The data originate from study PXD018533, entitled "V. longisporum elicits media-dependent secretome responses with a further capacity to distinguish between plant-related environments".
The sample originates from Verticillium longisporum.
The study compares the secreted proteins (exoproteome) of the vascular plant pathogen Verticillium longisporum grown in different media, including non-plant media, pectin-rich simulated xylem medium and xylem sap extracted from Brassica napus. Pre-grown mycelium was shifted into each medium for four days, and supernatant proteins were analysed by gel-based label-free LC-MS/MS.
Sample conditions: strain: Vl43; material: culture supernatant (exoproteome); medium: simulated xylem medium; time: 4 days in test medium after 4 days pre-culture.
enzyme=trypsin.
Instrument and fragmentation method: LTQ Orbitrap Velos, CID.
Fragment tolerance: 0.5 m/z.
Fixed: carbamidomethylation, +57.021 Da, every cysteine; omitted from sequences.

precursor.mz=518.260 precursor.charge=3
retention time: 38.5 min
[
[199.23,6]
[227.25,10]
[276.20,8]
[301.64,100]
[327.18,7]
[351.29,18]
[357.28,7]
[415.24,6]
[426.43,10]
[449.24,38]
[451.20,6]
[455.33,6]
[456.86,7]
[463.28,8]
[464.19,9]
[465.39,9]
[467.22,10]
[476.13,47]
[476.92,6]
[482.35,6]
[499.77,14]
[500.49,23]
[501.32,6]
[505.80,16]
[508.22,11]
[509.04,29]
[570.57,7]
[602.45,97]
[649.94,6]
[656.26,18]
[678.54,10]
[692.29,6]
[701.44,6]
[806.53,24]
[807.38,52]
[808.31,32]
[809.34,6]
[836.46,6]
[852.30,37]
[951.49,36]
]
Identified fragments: 301.64 y5^2+, 602.45 y5, 476.13 b8^2+, 449.24 y8^2+, 852.30 b7, 951.49 b8, 656.26 b5, 351.29 y6^2+, 505.80 y9^2+, 467.22 b8-H2O^2+, 276.20 y2, 327.18 b2, 701.44 y6
Matches: {"YYTDIPVVPNDTR": "99%"}
PTMs: none; Elemental formula: C70H105N17O23; Theoretical neutral mass: 1551.7569 Da; Intensity explained: 57%; Backbone bonds with an ion: 6 of 12; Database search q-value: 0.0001; Measured neutral mass: 1551.758 Da